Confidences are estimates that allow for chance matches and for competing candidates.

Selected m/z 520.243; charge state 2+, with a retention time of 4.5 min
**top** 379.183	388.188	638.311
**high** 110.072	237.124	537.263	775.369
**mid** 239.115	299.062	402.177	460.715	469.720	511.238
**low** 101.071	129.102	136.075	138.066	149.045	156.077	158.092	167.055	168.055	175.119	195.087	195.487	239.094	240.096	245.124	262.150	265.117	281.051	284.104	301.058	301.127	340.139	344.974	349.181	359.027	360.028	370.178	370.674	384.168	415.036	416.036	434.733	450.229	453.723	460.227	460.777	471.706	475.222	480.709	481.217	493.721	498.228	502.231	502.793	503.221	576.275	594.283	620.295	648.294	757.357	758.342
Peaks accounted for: 110.072 [imm(H)]; 136.075 [imm(Y)]; 158.092 [y1-NH3]; 175.119 [y1]; 237.124 [a2]; 239.115 [HT internal]; 245.124 [y2-NH3]; 262.150 [y2]; 265.117 [b2]; 301.127 [YH internal]; 349.181 [y3]; 379.183 [y7-H2O²⁺]; 384.168 [b3-H2O]; 388.188 [y7²⁺]; 402.177 [b3]; 450.229 [y4]; 460.715 [y8-H2O²⁺]; 469.720 [y8²⁺]; 503.221 [b4]; 511.238 [prec-H2O²⁺]; 537.263 [y5]; 620.295 [y6-H2O]; 638.311 [y6]; 757.357 [y7-H2O]; 758.342 [y7-NH3]; 775.369 [y7]
Plausible peptides: {"TYHTSTSSR": "99%"}
Mods: none
Intensity explained: 82%
Protein: Cell surface A33 antigen (GPA33, Q99795)
Position in protein: 44-52
Organism: Homo sapiens
Precursor neutral mass: 1038.471 Da
Stretches of unproven order: none

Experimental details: Source organism: Homo sapiens. Frag. method: HCD.